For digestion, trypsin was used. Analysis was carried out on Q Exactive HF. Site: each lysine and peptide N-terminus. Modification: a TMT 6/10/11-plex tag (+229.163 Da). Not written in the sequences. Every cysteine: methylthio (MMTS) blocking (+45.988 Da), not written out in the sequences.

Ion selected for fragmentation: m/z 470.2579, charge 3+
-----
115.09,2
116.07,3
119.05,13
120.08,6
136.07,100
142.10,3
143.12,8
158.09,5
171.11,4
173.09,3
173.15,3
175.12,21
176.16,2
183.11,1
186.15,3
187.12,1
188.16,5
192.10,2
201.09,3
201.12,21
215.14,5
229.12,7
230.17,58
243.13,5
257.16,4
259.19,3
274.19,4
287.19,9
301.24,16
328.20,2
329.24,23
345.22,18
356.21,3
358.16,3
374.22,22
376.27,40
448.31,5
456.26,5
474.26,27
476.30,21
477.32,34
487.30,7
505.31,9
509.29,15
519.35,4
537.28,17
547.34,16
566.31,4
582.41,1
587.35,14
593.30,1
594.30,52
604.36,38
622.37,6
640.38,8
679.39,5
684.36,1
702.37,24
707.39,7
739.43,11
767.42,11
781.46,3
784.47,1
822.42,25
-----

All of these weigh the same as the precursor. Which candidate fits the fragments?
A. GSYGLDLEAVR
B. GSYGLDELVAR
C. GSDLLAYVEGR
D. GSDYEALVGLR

A, that is, GSYGLDLEAVR.

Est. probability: 0.99
Ion assignments:
- 136.07: imm Y
- 143.12: internal GL-CO
- 158.09: y1-NH3
- 171.11: internal GL
- 173.09: internal EA-CO
- 175.12: y1
- 201.09: internal EA
- 201.12: internal LD-CO
- 215.14: internal LE-CO
- 229.12: internal LD
- 230.17: tag ion
- 243.13: internal LE
- 257.16: y2-NH3
- 259.19: a1
- 274.19: y2
- 287.19: b1
- 328.20: y3-NH3
- 345.22: y3
- 356.21: b2-H2O
- 358.16: internal DLE
- 374.22: b2
- 456.26: y4-H2O
- 474.26: y4
- 509.29: a3
- 537.28: b3
- 566.31: a4
- 587.35: y5
- 594.30: b4
- 679.39: a5
- 684.36: y6-H2O
- 702.37: y6
- 707.39: b5
- 822.42: b6
Likely co-fragmented peptide: VFAGYYTK, 3+, precursor 469.61. Ions: y1 376.27, b2 476.30, y2 477.32, b3 547.34, b4 604.36, y3 640.38, b5 767.42